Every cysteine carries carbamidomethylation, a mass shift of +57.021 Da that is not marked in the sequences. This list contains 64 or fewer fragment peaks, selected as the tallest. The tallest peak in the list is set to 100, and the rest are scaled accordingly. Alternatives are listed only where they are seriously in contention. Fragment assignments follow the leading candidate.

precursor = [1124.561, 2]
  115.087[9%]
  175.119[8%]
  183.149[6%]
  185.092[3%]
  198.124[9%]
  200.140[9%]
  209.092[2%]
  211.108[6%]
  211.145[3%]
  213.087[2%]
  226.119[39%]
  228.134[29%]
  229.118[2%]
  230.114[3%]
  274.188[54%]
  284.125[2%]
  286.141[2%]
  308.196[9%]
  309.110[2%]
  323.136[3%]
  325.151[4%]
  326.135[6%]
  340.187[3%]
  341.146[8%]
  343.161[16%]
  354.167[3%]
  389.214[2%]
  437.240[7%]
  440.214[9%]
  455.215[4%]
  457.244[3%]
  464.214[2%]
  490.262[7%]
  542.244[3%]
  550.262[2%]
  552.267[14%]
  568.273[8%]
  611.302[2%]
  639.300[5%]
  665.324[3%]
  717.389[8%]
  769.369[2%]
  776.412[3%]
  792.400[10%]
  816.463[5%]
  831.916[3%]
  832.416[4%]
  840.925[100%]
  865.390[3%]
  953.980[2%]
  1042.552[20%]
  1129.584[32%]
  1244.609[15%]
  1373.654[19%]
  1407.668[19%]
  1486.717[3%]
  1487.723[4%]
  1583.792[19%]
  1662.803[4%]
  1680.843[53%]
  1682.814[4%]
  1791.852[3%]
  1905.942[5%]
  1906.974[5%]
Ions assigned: y1+ +R 175.12, y2+ +V 274.19, y3+ +D 389.21, y4+ +T 490.26, y6+ +NI 717.39, y7+ +V 816.46, y9+ +PE 1042.55, y10+ +S 1129.58, y11+ +D 1244.61, y12+ +E 1373.65, y14+ +PI 1583.79, y14++ 792.40, y15+ +P 1680.84, y15++ 840.93, y17+ +PQ 1905.94, b2+ +NL 228.13, b3+ +D 343.16, b4+ +P 440.21, b5+ +Q 568.27, b6+ +P 665.32, y15-H2O++ 831.92, y15-NH3++ 832.42, b2-NH3+ 211.11, b3-H2O+ 325.15, b3-NH3+ 326.14, b5-H2O+ 550.26, a2+ 200.14, internal PI-CO 183.15, internal SP 185.09, internal PQ-CO 198.12, internal PI 211.15, internal DP 213.09, internal PQ 226.12, internal LD 229.12, internal PPI 308.20, internal PIE 340.19, internal DPQ 341.15, internal PPIE 437.24, internal PIED 455.22, internal PIEDS 542.24, internal PPIED 552.27, internal PPIEDS 639.30
Candidates:
  NLDPQPPIEDSPEVNITDVR (0.99)
Monoisotopic mass: 2247.1019 Da | Explained intensity: 87% | Bond coverage: 15 of 19 | Taxon: Homo sapiens | Observed mass: 2247.107 Da

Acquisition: Species sampled: Homo sapiens. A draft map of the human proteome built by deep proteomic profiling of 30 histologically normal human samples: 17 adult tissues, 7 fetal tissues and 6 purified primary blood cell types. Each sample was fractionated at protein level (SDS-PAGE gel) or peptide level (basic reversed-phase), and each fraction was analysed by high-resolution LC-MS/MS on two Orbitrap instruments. For digestion, trypsin was used. MS/MS fragmentation: HCD.